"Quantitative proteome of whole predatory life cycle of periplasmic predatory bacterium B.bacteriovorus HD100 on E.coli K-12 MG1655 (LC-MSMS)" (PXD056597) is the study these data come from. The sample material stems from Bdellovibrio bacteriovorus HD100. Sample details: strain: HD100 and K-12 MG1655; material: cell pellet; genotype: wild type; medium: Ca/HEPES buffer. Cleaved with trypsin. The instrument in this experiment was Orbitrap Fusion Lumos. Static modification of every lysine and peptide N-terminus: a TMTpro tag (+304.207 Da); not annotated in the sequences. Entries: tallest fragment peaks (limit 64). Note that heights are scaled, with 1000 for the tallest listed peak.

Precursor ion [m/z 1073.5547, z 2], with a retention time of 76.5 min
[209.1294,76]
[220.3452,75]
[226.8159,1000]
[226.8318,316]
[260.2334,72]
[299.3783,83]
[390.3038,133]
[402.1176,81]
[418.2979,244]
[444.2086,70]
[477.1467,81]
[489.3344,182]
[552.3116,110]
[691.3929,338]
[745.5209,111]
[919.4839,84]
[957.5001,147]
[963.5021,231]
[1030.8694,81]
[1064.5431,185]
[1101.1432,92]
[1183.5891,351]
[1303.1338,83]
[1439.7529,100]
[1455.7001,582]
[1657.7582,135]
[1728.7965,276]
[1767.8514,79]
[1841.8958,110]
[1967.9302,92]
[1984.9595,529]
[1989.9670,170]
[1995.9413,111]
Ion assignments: 390.3038 (a1), 418.2979 (b1), 489.3344 (b2), 552.3116 (y4), 691.3929 (b4), 957.5001 (y7), 963.5021 (b7), 1064.5431 (precursor-H2O 2+), 1183.5891 (y9), 1455.7001 (y12), 1657.7582 (y14), 1728.7965 (y15)
Match: LASDGNTPEYLETLYR
Confidence in the match: 90%
Modifications: only the fixed ones | Monoisotopic mass: 2145.0915 Da | Precursor mass error: +1.6 ppm | Bonds covered: 6 of 15 | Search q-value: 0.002 | From protein: L-lysine 6-monooxygenase (Bd1573, Q6MMQ3) | Protein positions: 260-275 | Species: Bdellovibrio bacteriovorus | Precursor neutral mass: 2145.095 Da